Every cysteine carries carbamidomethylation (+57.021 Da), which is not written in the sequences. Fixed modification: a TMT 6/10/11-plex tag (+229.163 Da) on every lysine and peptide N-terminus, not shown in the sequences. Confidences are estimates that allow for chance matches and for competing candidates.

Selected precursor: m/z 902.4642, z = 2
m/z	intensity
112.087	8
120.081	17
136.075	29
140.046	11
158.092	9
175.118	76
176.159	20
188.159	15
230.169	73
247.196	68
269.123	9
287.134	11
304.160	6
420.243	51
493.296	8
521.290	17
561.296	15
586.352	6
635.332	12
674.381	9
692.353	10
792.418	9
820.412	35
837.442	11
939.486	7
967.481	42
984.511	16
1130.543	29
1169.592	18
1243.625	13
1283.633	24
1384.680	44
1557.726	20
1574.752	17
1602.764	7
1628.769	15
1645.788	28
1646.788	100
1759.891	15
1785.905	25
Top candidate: W(+3.99)TNGQFYLGTVER (fairly confident)
Mods: oxidation to kynurenine on W1
Formula: C79[13C]4H123N20[15N]O24
Theoretical neutral mass: 1802.9154 Da
Backbone bonds with an ion: 10 of 12
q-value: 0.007
Protein match: Tudor domain-containing protein (NEMVEDRAFT_v1g247841, A7SWQ8)
Taxon: Nematostella vectensis
Precursor neutral mass: 1802.914 Da
Residues the ladder does not order: G9-V11
Ion assignments: y1+ = 175.12 | y2+ = 304.16 | y5+ = 561.30 | y6+ = 674.38 | y7+ = 837.44 | y8+ = 984.51 | y10+ = 1169.59 | y11+ = 1283.63 | y12+ = 1384.68 | b1+ = 420.24 | b2+ = 521.29 | b3+ = 635.33 | b4+ = 692.35 | b5+ = 820.41 | b6+ = 967.48 | b7+ = 1130.54 | b8+ = 1243.63 | y1-NH3+ = 158.09 | y2-NH3+ = 287.13 | a2+ = 493.30 | a5+ = 792.42 | a6+ = 939.49 | imm(R-NH3) = 112.09 | imm(F) = 120.08 | imm(Y) = 136.08 | tag ion = 230.17

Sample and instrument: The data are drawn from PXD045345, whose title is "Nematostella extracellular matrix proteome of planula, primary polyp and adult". Organism: Nematostella vectensis. Conditions of this sample: material: decellularized mesoglea (extracellular matrix). The protease here was trypsin. Source instrument: Q Exactive.